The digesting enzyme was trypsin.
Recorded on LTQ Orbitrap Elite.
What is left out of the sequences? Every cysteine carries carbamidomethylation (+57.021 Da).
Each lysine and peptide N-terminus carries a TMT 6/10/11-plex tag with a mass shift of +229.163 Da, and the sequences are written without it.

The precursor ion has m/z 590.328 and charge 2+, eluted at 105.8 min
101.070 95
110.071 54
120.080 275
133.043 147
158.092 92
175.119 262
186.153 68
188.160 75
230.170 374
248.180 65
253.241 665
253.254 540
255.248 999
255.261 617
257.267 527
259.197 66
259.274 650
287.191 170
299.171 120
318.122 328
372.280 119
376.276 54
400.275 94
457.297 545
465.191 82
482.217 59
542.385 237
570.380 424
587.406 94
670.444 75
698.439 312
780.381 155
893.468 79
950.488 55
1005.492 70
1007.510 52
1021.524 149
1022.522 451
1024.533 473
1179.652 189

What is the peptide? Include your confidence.
1. GIGLQFCR [0.99]

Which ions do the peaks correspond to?
y1 = 175.119, y3 = 482.217, y6 = 780.381, y7 = 893.468, b1 = 287.191, b2 = 400.275, b3 = 457.297, b4 = 570.380, b5 = 698.439, y1-NH3 = 158.092, y2-NH3 = 318.122, y3-NH3 = 465.191, a1 = 259.197, a2 = 372.280, a4 = 542.385, a5 = 670.444, precursor = 1179.652, int(GLQ) = 299.171, Q immonium = 101.070, F immonium = 120.080, C(cam) immonium = 133.043, intact tag = 230.170

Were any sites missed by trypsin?
No, none.